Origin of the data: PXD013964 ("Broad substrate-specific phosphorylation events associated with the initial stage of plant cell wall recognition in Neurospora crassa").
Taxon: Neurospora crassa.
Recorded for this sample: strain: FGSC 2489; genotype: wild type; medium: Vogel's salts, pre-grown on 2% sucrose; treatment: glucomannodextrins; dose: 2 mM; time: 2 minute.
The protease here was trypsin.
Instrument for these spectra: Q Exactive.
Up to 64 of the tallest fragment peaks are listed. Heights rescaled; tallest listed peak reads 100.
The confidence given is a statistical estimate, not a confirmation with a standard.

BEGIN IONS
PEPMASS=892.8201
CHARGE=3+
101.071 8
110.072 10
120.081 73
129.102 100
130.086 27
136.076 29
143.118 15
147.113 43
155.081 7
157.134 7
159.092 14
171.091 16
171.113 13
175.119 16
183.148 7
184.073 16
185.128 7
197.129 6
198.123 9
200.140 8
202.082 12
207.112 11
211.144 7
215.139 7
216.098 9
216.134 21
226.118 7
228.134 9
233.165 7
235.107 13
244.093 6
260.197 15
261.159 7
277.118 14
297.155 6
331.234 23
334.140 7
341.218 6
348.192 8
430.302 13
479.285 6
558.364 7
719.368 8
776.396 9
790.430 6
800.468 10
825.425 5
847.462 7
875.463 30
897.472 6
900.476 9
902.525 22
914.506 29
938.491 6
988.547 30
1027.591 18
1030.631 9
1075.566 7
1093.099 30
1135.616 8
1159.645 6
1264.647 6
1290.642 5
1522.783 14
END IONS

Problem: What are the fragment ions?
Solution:
147.113,y1
260.197,y2
331.234,y3
430.302,y4
558.364,y5
800.468,y7
914.506,y8
1027.591,y9
719.368,b7
776.396,b8
875.463,b9
988.547,b10
1135.616,b11
1264.647,b12
825.425,b16++
129.102,y1-H2O
130.086,y1-NH3
897.472,y8-NH3
847.462,a9
244.093,internal-GEG
334.140,internal-FEG
341.218,internal-NLL
101.071,Q immonium
120.081,F immonium

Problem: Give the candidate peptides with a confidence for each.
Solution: KIGEGSFGVIFEGTNLLNNQQVAIK
Certainty: 0.99
Could also be: none

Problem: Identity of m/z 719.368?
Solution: m/z 719.368 is assigned as b7, that is, the first 7 residues (KIGEGSF), charge 1+.

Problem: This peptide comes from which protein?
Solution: non-specific serine/threonine protein kinase (ck-1b, V5IKR9), residues 19 to 43.

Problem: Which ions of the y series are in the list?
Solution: y1, y2, y3, y4, y5, y7, y8 and y9.